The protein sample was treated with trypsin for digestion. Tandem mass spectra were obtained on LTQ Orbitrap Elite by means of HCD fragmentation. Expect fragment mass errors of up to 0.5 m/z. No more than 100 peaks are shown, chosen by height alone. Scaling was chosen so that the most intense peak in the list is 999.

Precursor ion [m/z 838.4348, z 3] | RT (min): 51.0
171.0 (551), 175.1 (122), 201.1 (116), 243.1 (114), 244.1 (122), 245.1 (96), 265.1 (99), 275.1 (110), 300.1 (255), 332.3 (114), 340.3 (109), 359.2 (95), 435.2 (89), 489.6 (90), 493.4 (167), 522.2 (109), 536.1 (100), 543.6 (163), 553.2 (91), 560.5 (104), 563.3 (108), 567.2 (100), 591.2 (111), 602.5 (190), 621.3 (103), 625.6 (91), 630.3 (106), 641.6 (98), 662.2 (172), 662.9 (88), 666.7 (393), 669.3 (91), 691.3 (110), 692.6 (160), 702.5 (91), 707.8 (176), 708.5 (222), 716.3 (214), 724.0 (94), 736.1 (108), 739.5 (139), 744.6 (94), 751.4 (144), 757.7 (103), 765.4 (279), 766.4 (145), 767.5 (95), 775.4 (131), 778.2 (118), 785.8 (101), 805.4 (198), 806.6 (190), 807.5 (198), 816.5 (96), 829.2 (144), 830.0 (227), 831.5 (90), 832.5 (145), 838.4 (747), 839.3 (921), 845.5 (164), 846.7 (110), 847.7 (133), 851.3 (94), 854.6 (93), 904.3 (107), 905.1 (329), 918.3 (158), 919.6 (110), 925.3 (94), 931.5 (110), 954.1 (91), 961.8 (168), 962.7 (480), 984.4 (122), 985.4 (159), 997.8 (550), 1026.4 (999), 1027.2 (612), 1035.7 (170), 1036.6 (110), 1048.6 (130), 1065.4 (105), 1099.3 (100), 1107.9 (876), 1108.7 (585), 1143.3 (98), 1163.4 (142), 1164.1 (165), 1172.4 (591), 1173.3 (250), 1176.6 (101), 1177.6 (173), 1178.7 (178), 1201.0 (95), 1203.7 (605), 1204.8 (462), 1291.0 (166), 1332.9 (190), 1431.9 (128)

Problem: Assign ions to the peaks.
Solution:
mz,ion
175.1,y1 +R
744.6,y6
845.5,y7 +T
1203.7,y10 +PFN
602.5,y10++
666.7,y11++ +K
716.3,y12++ +V
765.4,y13++ +V
997.8,y17++
1026.4,y18++ +G
1107.9,y19++ +Y
1172.4,y20++ +E
171.0,b2 +GL
300.1,b3 +E
591.2,b6 +YGA
984.4,b9 +DDY
778.2,b14++
1065.4,b10-H2O
832.5,precursor-H2O+++
1204.8,y10 isotope

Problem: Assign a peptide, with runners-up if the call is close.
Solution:
1. GLEYGADDYVVKPFNTTELILR | 0.99

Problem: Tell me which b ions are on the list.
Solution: b2, b3, b6, b9 and b14.

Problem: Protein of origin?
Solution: Stage 0 sporulation protein A homolog (Ccel_2250, B8I4T7, Ruminiclostridium cellulolyticum), residues 92 to 113.